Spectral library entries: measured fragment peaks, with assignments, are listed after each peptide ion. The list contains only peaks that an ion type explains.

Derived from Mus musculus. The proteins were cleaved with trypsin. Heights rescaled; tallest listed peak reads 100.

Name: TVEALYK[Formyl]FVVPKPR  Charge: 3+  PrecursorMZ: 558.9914
BEGIN PEAKS
MZ: 120.081; relInt: 16; assignment: imm F
MZ: 136.076; relInt: 61; assignment: imm Y
MZ: 173.129; relInt: 100; assignment: a2
MZ: 175.119; relInt: 12; assignment: y1
MZ: 201.087; relInt: 13; assignment: internal-EA
MZ: 201.123; relInt: 38; assignment: b2
MZ: 229.118; relInt: 7; assignment: internal-VE
MZ: 249.160; relInt: 17; assignment: y4++
MZ: 272.173; relInt: 14; assignment: y2
MZ: 314.171; relInt: 6; assignment: internal-EAL
MZ: 320.160; relInt: 12; assignment: internal-YK[Formyl]
MZ: 330.168; relInt: 5; assignment: b3
MZ: 433.245; relInt: 5; assignment: internal-LYK[Formyl]
MZ: 497.319; relInt: 42; assignment: y4
MZ: 504.281; relInt: 5; assignment: internal-ALYK[Formyl]
MZ: 581.344; relInt: 6; assignment: y9++
MZ: 596.390; relInt: 18; assignment: y5
MZ: 695.457; relInt: 20; assignment: y6
MZ: 737.926; relInt: 5; assignment: y12++
MZ: 842.524; relInt: 31; assignment: y7
MZ: 998.619; relInt: 15; assignment: y8
MZ: 1161.681; relInt: 10; assignment: y9
END PEAKS
ID confidence: 90%

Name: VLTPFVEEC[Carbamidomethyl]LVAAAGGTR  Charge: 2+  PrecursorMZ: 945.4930
BEGIN PEAKS
MZ: 120.081; relInt: 31; assignment: imm F
MZ: 175.119; relInt: 20; assignment: y1
MZ: 185.165; relInt: 43; assignment: a2
MZ: 213.160; relInt: 64; assignment: b2
MZ: 217.133; relInt: 43; assignment: internal-PF-CO
MZ: 245.128; relInt: 75; assignment: internal-PF
MZ: 314.206; relInt: 18; assignment: b3
MZ: 344.197; relInt: 31; assignment: internal-PFV
MZ: 346.177; relInt: 14; assignment: internal-TPF
MZ: 390.207; relInt: 23; assignment: y4
MZ: 445.241; relInt: 14; assignment: internal-TPFV
MZ: 461.247; relInt: 21; assignment: y5
MZ: 473.237; relInt: 16; assignment: internal-PFVE
MZ: 532.285; relInt: 27; assignment: y6
MZ: 603.322; relInt: 65; assignment: y7
MZ: 702.391; relInt: 40; assignment: y8
MZ: 788.893; relInt: 28; assignment: y15++
MZ: 789.397; relInt: 35; assignment: y15++ isotope
MZ: 815.470; relInt: 26; assignment: y9
MZ: 975.498; relInt: 58; assignment: y10
MZ: 1104.543; relInt: 54; assignment: y11
MZ: 1233.587; relInt: 100; assignment: y12
MZ: 1332.654; relInt: 65; assignment: y13
MZ: 1479.722; relInt: 18; assignment: y14
MZ: 1576.791; relInt: 53; assignment: y15
END PEAKS
ID confidence: 99%